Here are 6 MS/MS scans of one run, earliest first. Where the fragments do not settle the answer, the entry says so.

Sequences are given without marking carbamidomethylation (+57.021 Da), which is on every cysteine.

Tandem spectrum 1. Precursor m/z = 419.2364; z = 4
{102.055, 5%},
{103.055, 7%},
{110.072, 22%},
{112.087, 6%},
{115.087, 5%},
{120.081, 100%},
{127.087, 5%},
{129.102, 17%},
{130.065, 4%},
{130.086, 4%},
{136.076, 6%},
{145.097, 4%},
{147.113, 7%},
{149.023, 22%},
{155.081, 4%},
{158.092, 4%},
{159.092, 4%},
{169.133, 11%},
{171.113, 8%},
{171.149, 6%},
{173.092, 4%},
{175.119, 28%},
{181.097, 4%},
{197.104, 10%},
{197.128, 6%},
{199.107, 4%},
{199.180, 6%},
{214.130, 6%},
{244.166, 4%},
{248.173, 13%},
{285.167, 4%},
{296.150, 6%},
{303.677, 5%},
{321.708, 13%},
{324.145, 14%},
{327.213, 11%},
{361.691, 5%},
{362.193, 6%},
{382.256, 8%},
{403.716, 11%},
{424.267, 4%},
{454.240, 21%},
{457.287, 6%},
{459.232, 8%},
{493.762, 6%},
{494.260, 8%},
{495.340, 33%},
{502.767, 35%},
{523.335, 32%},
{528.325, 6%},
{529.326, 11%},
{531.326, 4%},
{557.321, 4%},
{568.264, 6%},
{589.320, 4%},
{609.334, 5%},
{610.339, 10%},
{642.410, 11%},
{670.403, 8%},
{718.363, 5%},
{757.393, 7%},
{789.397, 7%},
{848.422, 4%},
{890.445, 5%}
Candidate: LGRPVFPTAEQFRR
Confidence: 0.99
Explained peaks:
120.081  F immonium
502.767  y8^2
495.340  a5
523.335  b5
175.119  y1
454.240  y7^2
403.716  y6^2
327.213  b3
642.410  a6
169.133  internal-PV-CO
670.403  b6
171.113  b2
789.397  y6-NH3
214.130  internal-GR
197.128  internal-PV
112.087  R-NH3 immonium
493.762  y8-H2O^2
890.445  y7-NH3
718.363  y5-NH3
303.677  y4^2
102.055  E immonium
589.320  y4-NH3
158.092  y1-NH3
145.097  internal-TA-CO
199.107  internal-PT
181.097  internal-PT-H2O
173.092  internal-TA
424.267  b4
155.081  internal-TA-H2O

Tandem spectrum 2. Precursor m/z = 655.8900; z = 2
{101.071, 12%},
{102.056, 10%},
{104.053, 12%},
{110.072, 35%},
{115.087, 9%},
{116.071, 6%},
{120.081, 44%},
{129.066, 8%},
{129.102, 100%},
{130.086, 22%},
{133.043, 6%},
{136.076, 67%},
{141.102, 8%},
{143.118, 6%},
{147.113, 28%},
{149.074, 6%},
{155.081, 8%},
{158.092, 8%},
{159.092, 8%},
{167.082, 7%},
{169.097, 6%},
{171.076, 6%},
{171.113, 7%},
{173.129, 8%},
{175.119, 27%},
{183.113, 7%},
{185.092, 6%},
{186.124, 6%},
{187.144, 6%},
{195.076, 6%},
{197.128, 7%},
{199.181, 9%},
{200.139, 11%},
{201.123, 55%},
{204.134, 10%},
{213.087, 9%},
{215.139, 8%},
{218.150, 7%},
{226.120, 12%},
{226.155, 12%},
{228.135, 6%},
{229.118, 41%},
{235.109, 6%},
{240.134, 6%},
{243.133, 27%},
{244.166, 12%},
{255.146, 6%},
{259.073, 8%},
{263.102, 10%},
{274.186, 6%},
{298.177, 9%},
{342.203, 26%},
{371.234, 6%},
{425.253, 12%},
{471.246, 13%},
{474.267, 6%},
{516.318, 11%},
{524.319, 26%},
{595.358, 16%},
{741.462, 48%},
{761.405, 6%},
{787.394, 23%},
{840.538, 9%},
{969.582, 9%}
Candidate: DLLEVPKAGAVAK
Confidence: 0.99
Explained peaks:
129.102  y1-H2O
201.123  a2
741.462  y8
229.118  b2
147.113  y1
524.319  internal-PKAGAV
342.203  b3
130.086  y1-NH3
471.246  b4
425.253  internal-PKAGA
200.139  y2-H2O
516.318  y6
102.056  E immonium
840.538  y9
969.582  y10
218.150  y2
371.234  y8^2
228.135  internal-GAV

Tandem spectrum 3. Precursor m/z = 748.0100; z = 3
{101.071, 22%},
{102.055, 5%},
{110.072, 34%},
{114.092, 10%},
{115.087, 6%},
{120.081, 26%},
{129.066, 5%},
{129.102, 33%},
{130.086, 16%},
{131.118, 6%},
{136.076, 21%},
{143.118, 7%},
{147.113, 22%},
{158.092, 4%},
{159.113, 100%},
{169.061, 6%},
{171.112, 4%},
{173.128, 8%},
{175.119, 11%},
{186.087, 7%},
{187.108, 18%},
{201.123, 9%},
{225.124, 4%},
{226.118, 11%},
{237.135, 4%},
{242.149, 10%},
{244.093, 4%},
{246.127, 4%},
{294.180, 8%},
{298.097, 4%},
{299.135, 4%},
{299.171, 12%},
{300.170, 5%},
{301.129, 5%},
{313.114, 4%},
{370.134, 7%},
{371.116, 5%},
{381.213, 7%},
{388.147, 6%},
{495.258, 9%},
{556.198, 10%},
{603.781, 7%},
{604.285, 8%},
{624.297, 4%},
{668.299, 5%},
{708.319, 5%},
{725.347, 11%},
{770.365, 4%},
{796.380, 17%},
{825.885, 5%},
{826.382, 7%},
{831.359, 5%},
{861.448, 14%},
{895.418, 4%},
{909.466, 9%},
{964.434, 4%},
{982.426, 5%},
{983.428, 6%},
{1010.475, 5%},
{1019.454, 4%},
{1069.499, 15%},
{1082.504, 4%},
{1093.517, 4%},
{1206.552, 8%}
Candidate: SVQGSDQ[Deamidated]GLYHCIATENSFK
Confidence: 0.75
Alternatives: SVQ[Deamidated]GSDQGLYHCIATENSFK (0.10); SVQGSDQGLYHCIATENSFK isolated at M+1 (0.10)
Explained peaks under the best match:
159.113  a2
110.072  H immonium
129.102  y1-H2O
120.081  F immonium
101.071  Q immonium
147.113  y1
136.076  Y immonium
187.108  b2
796.380  y7
130.086  y1-NH3
1069.499  y9
725.347  y6
909.466  y8
495.258  y4
1206.552  y10
294.180  y2
604.285  y10^2+i
381.213  y3
186.087  internal-QG
603.781  y10^2
826.382  y14-NH3^2
143.118  internal-GL-CO
388.147  internal-QGSD
825.885  y14-H2O^2
708.319  y6-NH3
301.129  internal-YH
102.055  E immonium
770.365  y13^2
624.297  y5
964.434  y17^2
298.097  internal-HC
171.112  internal-GL
244.093  internal-EN
158.092  internal-QG-CO
1019.454  y18-H2O^2

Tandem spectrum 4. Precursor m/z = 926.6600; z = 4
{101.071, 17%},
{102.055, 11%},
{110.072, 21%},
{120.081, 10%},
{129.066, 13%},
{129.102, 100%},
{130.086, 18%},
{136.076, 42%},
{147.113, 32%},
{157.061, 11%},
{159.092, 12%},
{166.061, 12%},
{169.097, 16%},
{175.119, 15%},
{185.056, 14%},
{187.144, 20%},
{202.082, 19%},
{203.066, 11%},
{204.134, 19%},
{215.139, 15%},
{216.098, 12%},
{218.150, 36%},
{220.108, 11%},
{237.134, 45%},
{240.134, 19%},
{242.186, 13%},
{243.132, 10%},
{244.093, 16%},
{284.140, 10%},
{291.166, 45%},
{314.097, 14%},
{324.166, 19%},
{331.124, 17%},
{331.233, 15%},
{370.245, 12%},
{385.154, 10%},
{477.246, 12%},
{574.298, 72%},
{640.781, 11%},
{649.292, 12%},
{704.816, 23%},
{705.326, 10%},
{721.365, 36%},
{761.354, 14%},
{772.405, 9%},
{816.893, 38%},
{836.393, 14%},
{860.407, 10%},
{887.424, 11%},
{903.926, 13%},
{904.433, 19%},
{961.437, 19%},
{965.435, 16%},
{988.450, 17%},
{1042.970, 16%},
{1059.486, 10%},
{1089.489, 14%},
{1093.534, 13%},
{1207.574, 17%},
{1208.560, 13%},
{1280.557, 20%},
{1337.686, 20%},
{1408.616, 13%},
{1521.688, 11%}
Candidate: IKQCLEDSDAGASN[Deamidated]EYDSSPAAWNKEDFPWSGK
Confidence: 0.75
Alternatives: IKQCLEDSDAGASNEYDSSPAAWNKEDFPWSGK isolated at M+1 (0.20)
Either deamidation, or the instrument picked a heavier isotope.
Explained peaks under the best match:
129.102  y1-H2O
574.298  y5
291.166  y3
136.076  Y immonium
816.893  y14^2
721.365  y6
147.113  y1
240.134  internal-PAA
904.433  y16^2+i
204.134  y2
961.437  y17^2
130.086  y1-NH3
331.124  internal-SDAG
1207.574  y10
101.071  Q immonium
965.435  y8
244.093  internal-DAG
169.097  internal-PA
1042.970  y18^2
215.139  internal-LE-CO
836.393  y7
185.056  internal-DS-H2O
1089.489  b9
129.066  internal-AG
242.186  b2
903.926  y16^2
1093.534  y9
370.245  b3
159.092  W immonium
216.098  internal-GAS
477.246  y4
102.055  E immonium
887.424  b7
203.066  internal-DS
860.407  y15^2
120.081  F immonium
284.140  internal-PW
243.132  internal-LE
772.405  b6

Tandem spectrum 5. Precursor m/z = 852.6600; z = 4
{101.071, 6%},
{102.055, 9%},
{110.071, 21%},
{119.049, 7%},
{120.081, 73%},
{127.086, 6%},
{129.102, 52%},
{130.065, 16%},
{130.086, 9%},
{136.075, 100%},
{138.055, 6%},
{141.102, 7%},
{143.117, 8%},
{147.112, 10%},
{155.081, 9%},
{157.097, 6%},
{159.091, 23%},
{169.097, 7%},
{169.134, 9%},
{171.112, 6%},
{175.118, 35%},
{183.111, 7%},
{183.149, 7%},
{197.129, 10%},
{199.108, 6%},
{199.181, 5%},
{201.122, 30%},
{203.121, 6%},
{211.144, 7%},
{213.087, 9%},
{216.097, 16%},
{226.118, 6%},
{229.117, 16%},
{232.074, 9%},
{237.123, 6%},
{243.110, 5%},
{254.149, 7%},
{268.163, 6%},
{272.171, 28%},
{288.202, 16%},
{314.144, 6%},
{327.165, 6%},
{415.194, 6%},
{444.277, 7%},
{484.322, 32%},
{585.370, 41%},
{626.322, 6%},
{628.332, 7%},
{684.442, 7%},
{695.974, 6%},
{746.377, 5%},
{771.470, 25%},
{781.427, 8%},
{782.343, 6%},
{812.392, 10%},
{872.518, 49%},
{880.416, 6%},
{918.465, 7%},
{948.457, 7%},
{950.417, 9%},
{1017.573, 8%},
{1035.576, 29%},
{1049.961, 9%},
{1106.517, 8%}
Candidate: GKNQAFIEM[Oxidation]NTEEAANTMVNYYTSVTPVLR
Confidence: 0.45
Alternatives: GKNQAFIEMNTEEAANTM[Oxidation]VNYYTSVTPVLR (0.45)
The peaks do not settle the modification site.
Explained peaks under the best match:
136.075  Y immonium
120.081  F immonium
872.518  y8
585.370  y5
175.118  y1
484.322  y4
201.122  internal-VT
1035.576  y9
272.171  a3
771.470  y7
216.097  internal-NT
288.202  y2
197.129  internal-PV
102.055  E immonium
169.134  internal-PV-CO
1017.573  y9-H2O
183.111  internal-VT-H2O
169.097  b2-NH3
684.442  y6
314.144  internal-NQA
199.108  internal-TP
171.112  internal-TP-CO
101.071  Q immonium
243.110  internal-NQ

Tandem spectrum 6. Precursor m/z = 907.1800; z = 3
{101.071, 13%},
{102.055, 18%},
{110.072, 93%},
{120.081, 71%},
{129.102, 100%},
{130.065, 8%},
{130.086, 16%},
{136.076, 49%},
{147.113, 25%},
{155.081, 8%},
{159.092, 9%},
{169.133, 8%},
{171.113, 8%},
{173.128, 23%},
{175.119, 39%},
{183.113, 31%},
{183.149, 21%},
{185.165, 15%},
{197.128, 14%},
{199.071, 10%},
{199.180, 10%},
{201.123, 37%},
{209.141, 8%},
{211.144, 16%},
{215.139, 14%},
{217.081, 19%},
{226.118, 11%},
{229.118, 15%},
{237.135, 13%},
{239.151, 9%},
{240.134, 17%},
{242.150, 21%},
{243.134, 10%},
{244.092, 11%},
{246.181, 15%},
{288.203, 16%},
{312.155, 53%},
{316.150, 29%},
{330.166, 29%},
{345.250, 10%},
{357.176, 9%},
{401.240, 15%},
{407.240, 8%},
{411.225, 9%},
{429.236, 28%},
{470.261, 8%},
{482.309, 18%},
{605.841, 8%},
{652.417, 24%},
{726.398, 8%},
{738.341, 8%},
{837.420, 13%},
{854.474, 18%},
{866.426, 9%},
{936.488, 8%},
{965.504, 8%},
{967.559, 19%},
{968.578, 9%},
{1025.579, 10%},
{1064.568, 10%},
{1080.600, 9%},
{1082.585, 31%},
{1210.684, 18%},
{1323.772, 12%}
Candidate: ISEVLQKLQN[Deamidated]EILKDLSDGIHVVK
Confidence: 0.65
Alternatives: ISEVLQKLQ[Deamidated]NEILKDLSDGIHVVK (0.30)
The peaks do not settle the modification site.
Explained peaks under the best match:
129.102  y1-H2O
110.072  H immonium
312.155  b3-H2O
201.123  b2
1082.585  y10
183.113  b2-H2O
316.150  internal-SEV
330.166  b3
429.236  b4
147.113  y1
652.417  y6
173.128  y3^2
242.150  internal-LQ
217.081  internal-SE
967.559  y9
854.474  y8
102.055  E immonium
1210.684  y11
482.309  y4
130.086  y1-NH3
401.240  a4
246.181  y2
229.118  internal-EV
215.139  internal-EI-CO
101.071  Q immonium
237.135  internal-HV
1323.772  y12
244.092  internal-QN[Deamidated]
243.134  internal-EI
1025.579  y18^2
345.250  y3
199.071  internal-SE-H2O
1064.568  y10-H2O
1080.600  y19-H2O^2
357.176  internal-LQN[Deamidated]
411.225  b4-H2O
209.141  internal-HV-CO
171.113  internal-GI
407.240  internal-GIHV
470.261  internal-EVLQ
605.841  y11^2

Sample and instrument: Sample organism: Homo sapiens. Sample conditions: material: fibroblast cells; treatment: interleukin 1-beta; extract: nuclear protein fraction; method: data-dependent LC-MS/MS, Q Exactive, label-free. Peptides were generated by digestion with trypsin. Ion dissociation was performed by HCD.